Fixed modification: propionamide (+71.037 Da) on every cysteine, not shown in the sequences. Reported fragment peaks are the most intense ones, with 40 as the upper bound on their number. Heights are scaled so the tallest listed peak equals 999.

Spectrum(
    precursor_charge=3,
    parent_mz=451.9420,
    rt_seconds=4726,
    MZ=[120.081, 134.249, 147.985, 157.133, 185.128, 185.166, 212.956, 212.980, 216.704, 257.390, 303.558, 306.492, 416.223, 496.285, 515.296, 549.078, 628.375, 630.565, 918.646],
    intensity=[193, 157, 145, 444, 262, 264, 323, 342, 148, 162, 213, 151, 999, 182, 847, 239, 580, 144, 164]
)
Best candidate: ALELVTVLVGSPR
Certainty: 0.90
Formula: C61H108N16O18
Intensity explained: 53%
Backbone bonds with an ion: 4 of 12
From protein: Galactokinase (GALK1, A6H768)
Species: Bos taurus
Neutral mass: 1352.804 Da
Annotation:
a2	157.133
b2	185.128
y4	416.223
y5	515.296
y6	628.375

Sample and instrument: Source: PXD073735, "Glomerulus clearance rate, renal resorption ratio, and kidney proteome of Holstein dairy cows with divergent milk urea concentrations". The biological material was derived from Bos taurus. Conditions of this sample: strain: German Holstein; material: kidney cortex and medulla; medium: total mixed ration, 15% crude protein. Proteolytic enzyme: trypsin. Spectra were acquired on Q Exactive HF.